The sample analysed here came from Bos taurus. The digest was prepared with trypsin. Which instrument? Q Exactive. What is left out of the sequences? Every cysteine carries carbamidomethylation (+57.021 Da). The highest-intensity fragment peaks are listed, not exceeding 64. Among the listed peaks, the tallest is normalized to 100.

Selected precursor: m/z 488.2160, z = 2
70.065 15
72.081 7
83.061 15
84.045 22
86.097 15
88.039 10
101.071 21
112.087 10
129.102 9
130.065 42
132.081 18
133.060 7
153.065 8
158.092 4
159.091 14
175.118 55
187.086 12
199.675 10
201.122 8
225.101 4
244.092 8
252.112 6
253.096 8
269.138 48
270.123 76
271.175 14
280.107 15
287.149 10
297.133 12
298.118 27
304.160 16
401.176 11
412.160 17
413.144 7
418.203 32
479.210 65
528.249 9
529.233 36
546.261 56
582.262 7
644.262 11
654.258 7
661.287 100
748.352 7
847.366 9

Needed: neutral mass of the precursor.
974.417 Da, which is the difference m/z − 1.00728 multiplied by 2.

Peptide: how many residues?
The peptide has 7 residues.

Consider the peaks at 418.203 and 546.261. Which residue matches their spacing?
The match is glutamine (Q): gap 128.058, residue mass 128.059.

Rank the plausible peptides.
QWDQNER
Probability: 0.99

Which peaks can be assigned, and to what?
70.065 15 unassigned
72.081 7 unassigned
83.061 15 unassigned
84.045 22 immonium E-H2O
86.097 15 unassigned
88.039 10 immonium D
101.071 21 a1
112.087 10 immonium R-NH3
129.102 9 unassigned
130.065 42 unassigned
132.081 18 unassigned
133.060 7 unassigned
153.065 8 unassigned
158.092 4 y1-NH3
159.091 14 immonium W
175.118 55 y1
187.086 12 unassigned
199.675 10 unassigned
201.122 8 unassigned
225.101 4 unassigned
244.092 8 internal DQ
252.112 6 unassigned
253.096 8 unassigned
269.138 48 unassigned
270.123 76 unassigned
271.175 14 unassigned
280.107 15 unassigned
287.149 10 a2
297.133 12 b2-H2O
298.118 27 b2-NH3
304.160 16 y2
401.176 11 y3-NH3
412.160 17 b3-H2O
413.144 7 b3-NH3
418.203 32 y3
479.210 65 precursor-H2O^2
528.249 9 y4-H2O
529.233 36 y4-NH3
546.261 56 y4
582.262 7 unassigned
644.262 11 y5-NH3
654.258 7 b5-H2O
661.287 100 y5
748.352 7 unassigned
847.366 9 y6

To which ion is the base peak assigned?
m/z 661.287 is y5: the last 5 residues (DQNER), charge 1+.